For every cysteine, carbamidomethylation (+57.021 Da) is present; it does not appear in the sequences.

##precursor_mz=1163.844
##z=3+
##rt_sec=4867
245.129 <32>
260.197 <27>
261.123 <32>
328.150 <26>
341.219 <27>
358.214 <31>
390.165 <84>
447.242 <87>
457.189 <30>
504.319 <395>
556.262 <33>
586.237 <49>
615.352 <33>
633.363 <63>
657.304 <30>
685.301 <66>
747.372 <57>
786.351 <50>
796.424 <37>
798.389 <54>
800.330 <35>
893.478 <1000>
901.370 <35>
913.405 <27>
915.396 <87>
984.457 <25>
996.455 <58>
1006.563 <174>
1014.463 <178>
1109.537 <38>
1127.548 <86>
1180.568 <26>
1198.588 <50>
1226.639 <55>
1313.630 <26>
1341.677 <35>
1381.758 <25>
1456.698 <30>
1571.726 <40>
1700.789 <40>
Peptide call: LTDPETEEVLADCMGQEDDDGYIPYEPFLK - high, 99%
Formula: C152H225N33O57S2
Explained intensity: 91%
Cleavages seen: 18 of 29
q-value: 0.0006
Taxon: Psylliodes chrysocephalus
Measured neutral mass: 3488.510 Da
Peak assignments: 893.48 [y7]; 504.32 [y4]; 1014.46 [b9]; 1006.56 [y8]; 915.40 [b8]; 447.24 [y7++]; 1127.55 [b10]; 390.17 [PYE internal]; 685.30 [PETEEV internal]; 633.36 [y5]; 996.46 [b9-H2O]; 747.37 [PYEPFL internal]; 1226.64 [y10]; 1198.59 [b11]; 786.35 [b7]; 586.24 [PETEE internal]; 1571.73 [y13]; 1700.79 [y14]; 1109.54 [b10-H2O]; 796.42 [y6]; 1341.68 [y11]; 556.26 [b5]; 615.35 [y5-H2O]; 261.12 [PY internal]; 245.13 [PF internal]; 358.21 [PFL internal]; 657.30 [b6]; 1456.70 [y12]; 260.20 [y2]; 1180.57 [b11-H2O]; 328.15 [PET internal]

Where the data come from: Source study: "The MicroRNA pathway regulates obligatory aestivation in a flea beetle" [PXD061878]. The sample under study is from Psylliodes chrysocephalus. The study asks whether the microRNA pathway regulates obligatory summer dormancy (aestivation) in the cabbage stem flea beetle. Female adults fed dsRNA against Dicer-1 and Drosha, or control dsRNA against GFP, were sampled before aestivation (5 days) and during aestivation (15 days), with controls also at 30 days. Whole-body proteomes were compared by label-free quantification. Sample details: material: whole body, adult females (pool of 4). Cleavage enzyme: trypsin. For these measurements the instrument was Q Exactive and fragmentation was done by HCD.